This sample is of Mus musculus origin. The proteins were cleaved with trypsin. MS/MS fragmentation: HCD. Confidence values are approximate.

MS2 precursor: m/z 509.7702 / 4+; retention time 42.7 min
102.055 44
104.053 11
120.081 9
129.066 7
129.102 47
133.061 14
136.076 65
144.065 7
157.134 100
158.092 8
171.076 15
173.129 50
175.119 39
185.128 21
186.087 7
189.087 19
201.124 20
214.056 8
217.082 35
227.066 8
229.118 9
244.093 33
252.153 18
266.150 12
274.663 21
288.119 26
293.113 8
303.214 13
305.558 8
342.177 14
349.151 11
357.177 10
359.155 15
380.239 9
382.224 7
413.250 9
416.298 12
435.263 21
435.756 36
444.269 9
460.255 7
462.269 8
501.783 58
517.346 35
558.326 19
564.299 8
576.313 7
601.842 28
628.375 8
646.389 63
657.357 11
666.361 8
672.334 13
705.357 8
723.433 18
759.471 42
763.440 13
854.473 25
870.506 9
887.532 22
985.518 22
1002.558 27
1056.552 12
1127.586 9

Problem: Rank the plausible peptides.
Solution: {"VKNAYEESLDQLETLKR": "99%"}

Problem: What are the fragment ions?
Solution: 102.055 [E immonium] | 136.076 [Y immonium] | 158.092 [y1-NH3] | 173.129 [internal SL-CO] | 175.119 [y1] | 186.087 [internal NA] | 189.087 [internal ES-CO] | 201.124 [internal SL] | 217.082 [internal ES] | 229.118 [internal LD] | 244.093 [internal DQ] | 293.113 [internal YE] | 303.214 [y2] | 349.151 [internal NAY] | 357.177 [internal LDQ] | 380.239 [y6 2+] | 413.250 [b4] | 416.298 [y3] | 435.263 [y7-H2O 2+] | 435.756 [y7-NH3 2+] | 444.269 [y7 2+] | 501.783 [y8 2+] | 517.346 [y4] | 558.326 [y9 2+] | 576.313 [b5] | 601.842 [y10 2+] | 628.375 [y5-H2O] | 646.389 [y5] | 657.357 [y11-H2O 2+] | 666.361 [y11 2+] | 705.357 [b6] | 759.471 [y6] | 870.506 [y7-NH3] | 887.532 [y7] | 1002.558 [y8]

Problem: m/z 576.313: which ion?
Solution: m/z 576.313, ion b5, the first 5 residues (VKNAY), charge 1+.

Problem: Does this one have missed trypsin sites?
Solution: 2 altogether: after K2 and K16.

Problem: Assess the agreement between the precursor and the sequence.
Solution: The computed m/z is 509.7719; the error is therefore -3.4 ppm.